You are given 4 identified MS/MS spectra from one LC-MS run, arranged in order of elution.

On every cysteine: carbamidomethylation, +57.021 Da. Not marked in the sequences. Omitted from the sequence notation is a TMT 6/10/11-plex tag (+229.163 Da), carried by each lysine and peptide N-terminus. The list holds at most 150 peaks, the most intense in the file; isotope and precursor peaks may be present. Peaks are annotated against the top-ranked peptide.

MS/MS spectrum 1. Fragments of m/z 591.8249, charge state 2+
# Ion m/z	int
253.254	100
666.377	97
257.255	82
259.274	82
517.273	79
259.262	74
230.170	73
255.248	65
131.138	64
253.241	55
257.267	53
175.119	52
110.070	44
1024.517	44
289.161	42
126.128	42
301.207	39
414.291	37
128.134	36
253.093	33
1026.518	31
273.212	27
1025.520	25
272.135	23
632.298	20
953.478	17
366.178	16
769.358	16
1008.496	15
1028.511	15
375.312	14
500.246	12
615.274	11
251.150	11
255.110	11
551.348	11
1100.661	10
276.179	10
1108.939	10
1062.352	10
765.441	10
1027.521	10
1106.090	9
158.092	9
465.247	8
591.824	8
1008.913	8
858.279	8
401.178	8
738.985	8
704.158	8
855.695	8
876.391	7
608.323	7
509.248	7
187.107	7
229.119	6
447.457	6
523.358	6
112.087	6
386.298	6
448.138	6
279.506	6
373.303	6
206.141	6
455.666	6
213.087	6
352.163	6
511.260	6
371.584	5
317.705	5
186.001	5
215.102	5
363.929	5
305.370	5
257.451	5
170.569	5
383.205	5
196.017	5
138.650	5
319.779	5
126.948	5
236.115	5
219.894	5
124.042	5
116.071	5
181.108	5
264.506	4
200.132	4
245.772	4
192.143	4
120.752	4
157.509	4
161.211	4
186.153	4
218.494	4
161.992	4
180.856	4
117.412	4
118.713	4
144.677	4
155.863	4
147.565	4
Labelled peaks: immonium H (110.070), immonium R-NH3 (112.087), tag reporter (126.128), tag reporter (128.134), tag reporter (131.138), y_1-NH3 (158.092), y_1 (175.119), intact tag (230.170), y_2-NH3 (272.135), a_1 (273.212), y_2 (289.161), b_1 (301.207), int. HDV (352.163), int. LHD (366.178), a_2 (386.298), y_3-NH3 (401.178), b_2 (414.291), int. LHDV (465.247), y_4-NH3 (500.246), y_4 (517.273), a_3 (523.358), b_3 (551.348), precursor^2 (591.824), y_5-NH3 (615.274), y_5 (632.298), b_4 (666.377), b_5 (765.441), y_6 (769.358)
Plausible peptides:
#1 ALHDVENR, confident, 99%
Formula: C47[13C]4H84N15[15N]O16; Theoretical neutral mass: 1181.6356 Da; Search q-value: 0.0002

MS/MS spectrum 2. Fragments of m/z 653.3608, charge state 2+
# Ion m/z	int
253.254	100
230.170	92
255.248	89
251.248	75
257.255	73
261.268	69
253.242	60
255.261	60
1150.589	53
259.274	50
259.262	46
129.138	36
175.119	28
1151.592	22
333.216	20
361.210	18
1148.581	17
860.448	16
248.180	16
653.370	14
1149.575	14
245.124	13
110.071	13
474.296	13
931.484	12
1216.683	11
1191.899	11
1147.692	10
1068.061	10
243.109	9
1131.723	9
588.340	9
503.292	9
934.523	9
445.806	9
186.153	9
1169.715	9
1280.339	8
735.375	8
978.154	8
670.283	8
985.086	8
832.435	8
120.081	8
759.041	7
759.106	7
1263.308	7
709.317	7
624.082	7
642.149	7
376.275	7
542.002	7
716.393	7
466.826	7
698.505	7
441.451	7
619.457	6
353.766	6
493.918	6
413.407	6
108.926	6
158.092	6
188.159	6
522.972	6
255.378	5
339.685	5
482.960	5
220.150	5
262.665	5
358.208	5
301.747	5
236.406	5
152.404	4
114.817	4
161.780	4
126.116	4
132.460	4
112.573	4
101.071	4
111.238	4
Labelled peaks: immonium Q (101.071), tag reporter (126.116), tag reporter (129.138), y_1-NH3 (158.092), y_1 (175.119), intact tag (230.170), y_2-NH3 (245.124), a_1 (333.216), y_3-NH3 (358.208), b_1 (361.210), b_2 (474.296), y_5 (503.292), b_3 (588.340), b_4 (716.393), y_8 (832.435), b_6 (860.448), b_7 (931.484)
Plausible peptides:
#1 MINQSGAISR, probable, 90%
Formula: C51[13C]4H97N16[15N]O17S; Theoretical neutral mass: 1304.7074 Da; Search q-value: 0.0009

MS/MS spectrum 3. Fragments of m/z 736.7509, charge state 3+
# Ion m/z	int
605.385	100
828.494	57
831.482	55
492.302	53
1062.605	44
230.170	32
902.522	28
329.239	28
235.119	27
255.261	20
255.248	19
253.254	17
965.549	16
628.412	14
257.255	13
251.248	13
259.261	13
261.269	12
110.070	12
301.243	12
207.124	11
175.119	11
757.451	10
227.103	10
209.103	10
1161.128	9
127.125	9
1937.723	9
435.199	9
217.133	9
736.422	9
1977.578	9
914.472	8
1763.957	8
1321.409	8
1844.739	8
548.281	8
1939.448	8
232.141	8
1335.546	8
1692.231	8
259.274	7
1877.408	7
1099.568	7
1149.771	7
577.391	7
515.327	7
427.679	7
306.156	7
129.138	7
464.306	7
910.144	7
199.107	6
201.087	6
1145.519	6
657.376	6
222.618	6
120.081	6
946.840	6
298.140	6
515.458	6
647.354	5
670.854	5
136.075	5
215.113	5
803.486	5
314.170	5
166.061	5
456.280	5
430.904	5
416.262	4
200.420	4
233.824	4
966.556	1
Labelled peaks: immonium H (110.070), immonium F (120.081), tag reporter (127.125), tag reporter (129.138), immonium Y (136.075), y_1 (175.119), int. PE-CO (199.107), int. EA (201.087), int. PH-CO (207.124), int. HA (209.103), y_2-NH3 (215.113), int. PE (227.103), intact tag (230.170), y_2 (232.141), int. PH (235.119), int. PEA (298.140), a_1 (301.243), int. PHA (306.156), int. AEL (314.170), b_1 (329.239), y_4 (416.262), int. PHAE (435.199), a_2 (464.306), b_2 (492.302), y_5 (515.327), int. PHAEL (548.281), a_3 (577.391), b_3 (605.385), y_6 (628.412), int. PHAELV (647.354), y_7 (757.451), a_5 (803.486), y_8 (828.494), b_5 (831.482), b_6 (902.522), y_9 (965.549), y_9 iso1 (966.556), y_10 (1062.605)
Plausible peptides:
#1 VYLPEAPFPHAELVAIGR, confident, 99%
Formula: C102[13C]4H163N24[15N]O26; Theoretical neutral mass: 2207.2306 Da; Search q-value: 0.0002

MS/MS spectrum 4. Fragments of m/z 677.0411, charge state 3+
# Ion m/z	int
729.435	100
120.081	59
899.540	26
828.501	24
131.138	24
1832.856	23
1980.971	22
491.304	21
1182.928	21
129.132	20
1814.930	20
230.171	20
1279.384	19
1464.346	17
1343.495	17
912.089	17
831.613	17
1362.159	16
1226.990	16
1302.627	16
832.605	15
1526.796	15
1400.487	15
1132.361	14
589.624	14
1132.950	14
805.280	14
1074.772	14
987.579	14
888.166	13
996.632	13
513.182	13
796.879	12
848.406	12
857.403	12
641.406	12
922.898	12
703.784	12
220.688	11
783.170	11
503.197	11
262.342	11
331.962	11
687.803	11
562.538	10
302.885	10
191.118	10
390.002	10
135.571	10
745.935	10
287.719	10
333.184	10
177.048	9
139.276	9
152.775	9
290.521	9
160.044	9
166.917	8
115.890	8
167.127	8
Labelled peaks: immonium F (120.081), tag reporter (129.132), tag reporter (131.138), intact tag (230.171), y_2 (491.304), b_5 (729.435), b_6 (828.501), b_7 (899.540)
Plausible peptides:
#1 LSLADVAFFDMVDK, probable, 90%
Formula: C88[13C]8H151N17[15N]2O26S; Theoretical neutral mass: 2028.1007 Da; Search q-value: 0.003

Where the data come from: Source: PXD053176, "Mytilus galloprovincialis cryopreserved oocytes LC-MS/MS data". The origin of the sample is Mytilus galloprovincialis. Conditions of this sample: material: oocytes; multiplexed conditions: seawater control, DMSO 1.5 M, ethylene glycol 1.5 M, each cryoprotectant with flash freezing or monitored slow freezing; fraction: 6. Peptides were generated by digestion with trypsin. MS/MS acquired on LTQ Orbitrap Elite.